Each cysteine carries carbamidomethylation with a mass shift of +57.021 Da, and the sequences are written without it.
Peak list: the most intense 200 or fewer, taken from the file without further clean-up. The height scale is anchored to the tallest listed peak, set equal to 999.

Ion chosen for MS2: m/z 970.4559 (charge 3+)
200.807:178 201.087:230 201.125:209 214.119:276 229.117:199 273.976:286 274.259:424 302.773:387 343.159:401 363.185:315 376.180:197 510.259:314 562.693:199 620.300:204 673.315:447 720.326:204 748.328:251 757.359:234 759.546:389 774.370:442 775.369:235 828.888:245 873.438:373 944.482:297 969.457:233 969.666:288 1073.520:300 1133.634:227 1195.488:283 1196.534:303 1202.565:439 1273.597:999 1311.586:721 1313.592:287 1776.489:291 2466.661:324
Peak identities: 201.087 -> int AE, 201.125 -> int SL, 229.117 -> int DL, 363.185 -> y_3, 510.259 -> y_4, 673.315 -> y_5, 748.328 -> b_9-18, 774.370 -> y_6, 775.369 -> y_6 M+1, 873.438 -> y_7, 944.482 -> y_8, 1073.520 -> y_9, 1195.488 -> b_12, 1202.565 -> y_10, 1273.597 -> y_11
What it could be:
- YGSAGSTAAWQDLQSLAEEAVTYFSEK - 90%
Molecular formula: C129H189N31O46 | Calculated mass: 2908.3403 Da | Backbone bonds with an ion: 10 of 26 | Taxon: Drosophila melanogaster | Neutral mass: 2908.346 Da | Residues the ladder does not order: Y1-D12, L13-L16, S25-K27

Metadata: The origin of the sample is Drosophila melanogaster. The sample: material: flight muscle. enzyme=trypsin. Run on Q Exactive HF, fragmented with HCD.